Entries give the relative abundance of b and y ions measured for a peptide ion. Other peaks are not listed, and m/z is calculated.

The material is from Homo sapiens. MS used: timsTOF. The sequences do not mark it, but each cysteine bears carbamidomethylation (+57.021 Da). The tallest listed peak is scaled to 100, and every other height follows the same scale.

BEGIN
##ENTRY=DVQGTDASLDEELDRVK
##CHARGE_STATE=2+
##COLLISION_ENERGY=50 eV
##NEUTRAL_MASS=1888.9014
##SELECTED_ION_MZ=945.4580
m/z|Height|ion
215.103|23.9|b2
343.161|100.0|b3
400.183|27.6|b4
402.282|18.2|y3
501.230|28.7|b5
517.309|29.3|y4
616.257|21.9|b6
630.393|17.6|y5
687.294|16.8|b7
759.436|41.2|y6
774.326|9.4|b8
887.411|20.5|b9
888.479|27.3|y7
1002.437|11.9|b10
1003.505|50.6|y8
1116.589|15.3|y9
1131.480|26.1|b11
1203.622|47.2|y10
1274.659|9.4|y11
1373.607|8.0|b13
1389.686|26.7|y12
1490.733|6.5|y13
1547.755|10.5|y14
1675.813|6.5|y15
END

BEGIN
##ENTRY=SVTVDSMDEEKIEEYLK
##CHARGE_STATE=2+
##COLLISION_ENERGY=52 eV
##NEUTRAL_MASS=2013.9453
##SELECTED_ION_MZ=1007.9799
m/z|Height|ion
288.155|51.7|b3
423.260|61.9|y3
502.251|56.8|b5
552.303|48.3|y4
589.283|68.7|b6
681.345|100.0|y5
720.323|38.1|b7
794.429|40.7|y6
922.524|59.3|y7
1180.610|45.8|y9
1628.736|44.9|y13
END

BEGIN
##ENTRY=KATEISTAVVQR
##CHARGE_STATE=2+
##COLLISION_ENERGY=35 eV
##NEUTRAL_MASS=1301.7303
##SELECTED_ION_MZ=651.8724
m/z|Height|ion
402.246|55.4|y3
430.230|42.0|b4
501.314|36.8|y4
543.314|21.2|b5
572.352|20.2|y5
630.346|39.9|b6
673.399|32.1|y6
760.431|100.0|y7
873.515|32.1|y8
1000.567|34.7|b10
1002.558|35.2|y9
1103.605|23.3|y10
1174.643|23.3|y11
END

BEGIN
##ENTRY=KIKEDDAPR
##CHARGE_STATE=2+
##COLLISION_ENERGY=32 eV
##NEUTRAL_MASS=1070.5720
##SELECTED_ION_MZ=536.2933
m/z|Height|ion
272.172|36.9|y2
343.209|22.2|y3
458.236|38.1|y4
573.263|47.2|y5
614.351|26.1|b5
702.305|100.0|y6
729.378|49.4|b6
800.415|30.1|b7
830.400|89.8|y7
943.484|71.0|y8
END

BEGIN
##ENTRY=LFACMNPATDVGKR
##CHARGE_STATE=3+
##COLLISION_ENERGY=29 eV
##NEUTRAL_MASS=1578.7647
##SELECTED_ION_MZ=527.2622
m/z|Height|ion
422.238|87.0|y8++
492.228|100.0|b4
544.779|66.7|y10++
574.331|60.2|y5
624.795|65.0|y11++
675.378|75.6|y6
737.311|37.4|b6
746.416|97.6|y7
843.468|87.0|y8
957.511|55.3|y9
1088.552|51.2|y10
END

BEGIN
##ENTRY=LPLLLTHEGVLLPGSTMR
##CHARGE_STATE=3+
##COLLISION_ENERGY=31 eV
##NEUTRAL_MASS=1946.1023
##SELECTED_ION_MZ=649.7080
m/z|Height|ion
324.228|36.1|b3
324.660|62.3|y6++
487.787|60.1|b9++
494.239|44.8|y4
537.321|71.6|b10++
551.261|48.1|y5
648.313|100.0|y6
648.840|38.8|y12++
755.906|10.9|y14++
761.397|36.1|y7
812.448|20.2|y15++
868.990|54.1|y16++
874.482|32.3|y8
917.545|34.4|b8
973.550|60.6|y9
1073.635|24.6|b10
1186.719|12.6|b11
1299.803|4.9|b12
END

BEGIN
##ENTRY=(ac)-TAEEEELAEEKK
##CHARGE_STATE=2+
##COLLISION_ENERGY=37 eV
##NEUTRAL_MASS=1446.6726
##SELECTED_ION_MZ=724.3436
m/z|Height|ion
344.145|88.5|b3
473.188|55.2|b4
604.330|58.6|y5
717.414|96.5|y6
846.457|95.4|y7
915.394|100.0|b8
975.499|74.7|y8
1104.542|35.6|y9
END

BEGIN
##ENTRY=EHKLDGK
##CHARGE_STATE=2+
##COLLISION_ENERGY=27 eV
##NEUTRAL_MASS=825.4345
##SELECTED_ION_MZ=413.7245
m/z|Height|ion
204.134|39.1|y2
267.109|21.1|b2
319.161|33.1|y3
395.204|31.0|b3
432.245|100.0|y4
508.288|27.5|b4
560.340|88.7|y5
623.315|23.2|b5
680.336|32.7|b6
697.399|22.2|y6
END

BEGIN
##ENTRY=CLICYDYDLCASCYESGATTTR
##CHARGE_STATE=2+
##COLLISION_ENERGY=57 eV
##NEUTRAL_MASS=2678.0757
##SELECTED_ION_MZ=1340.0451
m/z|Height|ion
274.122|36.0|b2
377.214|58.2|y3
387.206|86.0|b3
693.353|64.0|y7
710.300|66.3|b5
822.395|30.2|y8
1103.417|100.0|b8
1232.521|91.8|y11
1303.558|45.3|y12
1463.589|22.1|y13
END

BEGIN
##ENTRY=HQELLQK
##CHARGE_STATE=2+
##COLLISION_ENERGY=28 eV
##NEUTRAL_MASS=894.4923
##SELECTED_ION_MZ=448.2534
m/z|Height|ion
266.125|28.2|b2
275.171|28.8|y2
388.255|38.0|y3
395.167|35.6|b3
508.251|100.0|b4
621.336|49.1|b5
630.382|29.4|y5
749.394|66.3|b6
758.441|26.4|y6
END

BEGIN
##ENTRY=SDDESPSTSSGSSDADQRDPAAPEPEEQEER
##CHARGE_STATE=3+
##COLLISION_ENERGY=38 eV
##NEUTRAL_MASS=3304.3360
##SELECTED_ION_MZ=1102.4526
m/z|Height|ion
447.136|31.6|b4
458.704|29.5|y7++
534.168|100.0|b5
571.752|53.7|y9++
607.270|46.3|y10++
718.253|35.3|b7
819.300|28.4|b8
906.332|13.2|b9
916.401|36.8|y7
962.867|22.1|b19++
983.940|38.4|y17++
1011.394|50.0|b20++
1046.912|44.7|b21++
1082.431|33.7|b22++
1142.496|20.5|y9
1213.533|70.5|y10
1294.553|86.3|y24++
1308.526|21.6|b26++
1386.595|30.5|y26++
END

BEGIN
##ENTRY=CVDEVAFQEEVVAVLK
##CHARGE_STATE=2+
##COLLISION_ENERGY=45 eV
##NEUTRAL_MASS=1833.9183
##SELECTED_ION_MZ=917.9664
m/z|Height|ion
260.106|49.0|b2
260.197|34.0|y2
359.265|28.8|y3
375.133|89.6|b3
430.302|88.2|y4
504.176|53.6|b4
529.371|46.4|y5
603.244|93.5|b5
628.439|42.5|y6
674.281|35.9|b6
757.482|22.9|y7
821.350|55.6|b7
886.524|54.9|y8
1014.583|17.7|y9
1161.651|100.0|y10
1207.494|24.8|b10
1232.688|94.8|y11
1306.562|50.3|b11
1575.826|17.7|y14
END